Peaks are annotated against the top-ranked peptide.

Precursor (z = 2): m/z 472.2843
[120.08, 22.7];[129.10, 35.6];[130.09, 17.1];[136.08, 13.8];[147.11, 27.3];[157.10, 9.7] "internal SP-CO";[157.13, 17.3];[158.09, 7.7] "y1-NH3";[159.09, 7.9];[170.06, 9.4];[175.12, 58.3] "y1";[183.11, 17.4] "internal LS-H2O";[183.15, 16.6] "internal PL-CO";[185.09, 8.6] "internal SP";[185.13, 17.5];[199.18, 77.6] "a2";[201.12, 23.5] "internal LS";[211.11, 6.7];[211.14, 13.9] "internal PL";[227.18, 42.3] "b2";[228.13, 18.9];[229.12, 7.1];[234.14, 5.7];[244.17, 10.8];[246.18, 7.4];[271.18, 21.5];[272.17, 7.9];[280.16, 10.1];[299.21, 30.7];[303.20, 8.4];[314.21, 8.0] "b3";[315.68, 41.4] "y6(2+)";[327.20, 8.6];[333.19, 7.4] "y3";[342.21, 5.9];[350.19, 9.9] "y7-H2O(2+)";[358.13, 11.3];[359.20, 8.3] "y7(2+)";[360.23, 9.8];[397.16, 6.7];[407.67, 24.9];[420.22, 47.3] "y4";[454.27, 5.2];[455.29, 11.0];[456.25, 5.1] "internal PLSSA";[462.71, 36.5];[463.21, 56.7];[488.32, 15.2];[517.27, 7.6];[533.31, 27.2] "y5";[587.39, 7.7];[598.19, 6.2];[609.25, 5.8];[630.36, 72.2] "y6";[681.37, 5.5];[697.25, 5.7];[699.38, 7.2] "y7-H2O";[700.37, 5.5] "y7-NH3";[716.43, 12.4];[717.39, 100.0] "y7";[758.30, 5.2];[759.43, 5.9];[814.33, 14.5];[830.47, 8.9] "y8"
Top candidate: LLSPLSSAR, probability 99%
Modifications: none; Error: +4.5 ppm; Share of listed intensity explained: 52%; Backbone bonds with an ion: 7 of 8; From protein: Isoform 2 of Ribonucleoprotein PTB-binding 1 (RAVER1, Q8IY67-2); Protein's organism: Homo sapiens

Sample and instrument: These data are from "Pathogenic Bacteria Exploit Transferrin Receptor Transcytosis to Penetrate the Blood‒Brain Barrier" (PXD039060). The specimen is from Homo sapiens. Sample conditions: strain: HBMEC (human brain microvascular endothelial cells). The protease used was trypsin. For these measurements the instrument was Q Exactive HF and fragmentation was done by HCD.